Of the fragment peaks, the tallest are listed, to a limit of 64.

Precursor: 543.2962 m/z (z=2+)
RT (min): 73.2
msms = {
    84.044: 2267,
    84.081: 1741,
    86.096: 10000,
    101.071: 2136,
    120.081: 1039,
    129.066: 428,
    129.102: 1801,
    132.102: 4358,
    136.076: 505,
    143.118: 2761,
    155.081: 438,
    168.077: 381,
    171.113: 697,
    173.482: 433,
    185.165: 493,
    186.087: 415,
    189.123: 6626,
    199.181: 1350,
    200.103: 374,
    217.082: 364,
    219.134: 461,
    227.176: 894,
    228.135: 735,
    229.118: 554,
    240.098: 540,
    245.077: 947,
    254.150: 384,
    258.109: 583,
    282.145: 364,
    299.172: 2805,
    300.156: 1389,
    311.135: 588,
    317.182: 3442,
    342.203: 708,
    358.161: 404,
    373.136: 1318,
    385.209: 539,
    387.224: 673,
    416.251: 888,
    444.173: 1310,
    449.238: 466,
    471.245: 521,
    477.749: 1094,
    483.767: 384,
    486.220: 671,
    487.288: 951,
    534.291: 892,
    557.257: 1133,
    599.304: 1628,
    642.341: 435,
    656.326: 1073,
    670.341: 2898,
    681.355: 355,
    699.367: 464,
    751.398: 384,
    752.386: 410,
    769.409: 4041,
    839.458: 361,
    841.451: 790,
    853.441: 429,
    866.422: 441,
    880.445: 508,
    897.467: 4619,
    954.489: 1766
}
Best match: ILDEQAVQGL
P(correct): 0.99
Close rivals: n/a
Monoisotopic mass: 1084.5764 Da | Precursor error: +1.3 ppm | Share of listed intensity explained: 76% | Cleavages seen: 8 of 9 | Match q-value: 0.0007 | Source protein: Epiplakin (EPPK1, P58107) | Organism: Homo sapiens | Measured neutral mass: 1084.578 Da | Stretches of unproven order: none
Fragment assignments: Imm-E-H2O 84.044 | Imm-L/I 86.096 | Imm-Q 101.071 | y1+ 132.102 | y2-H2O+ 171.113 | internal QG 186.087 | y2+ 189.123 | a2+ 199.181 | internal QA 200.103 | internal DE-CO 217.082 | b2+ 227.176 | internal VQ 228.135 | internal LD 229.118 | internal EQ-H2O 240.098 | internal DE 245.077 | internal EQ 258.109 | y3-H2O+ 299.172 | y3-NH3+ 300.156 | y3+ 317.182 | b3+ 342.203 | internal LDE 358.161 | internal DEQ 373.136 | y4+ 416.251 | internal DEQA 444.173 | b4+ 471.245 | internal LDEQ 486.220 | y5+ 487.288 | p-H2O++ 534.291 | b5+ 599.304 | b6+ 670.341 | b7-H2O+ 751.398 | b7-NH3+ 752.386 | b7+ 769.409 | b8-NH3+ 880.445 | b8+ 897.467 | b9+ 954.489

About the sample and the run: Source species: Homo sapiens. Sample conditions: run type: fraction series; strain: SK-N-MC expressing HLA-A*02:01; material: cells; health: Ewing sarcoma; treatment: interferon gamma; dose: 100 IU/mL; time: 24 h; extract: HLA class I peptides (bb7.2 immunoprecipitation); fraction: 9. No digest: the peptides were measured without adding a protease. For these measurements the instrument was Orbitrap Fusion and fragmentation was done by HCD.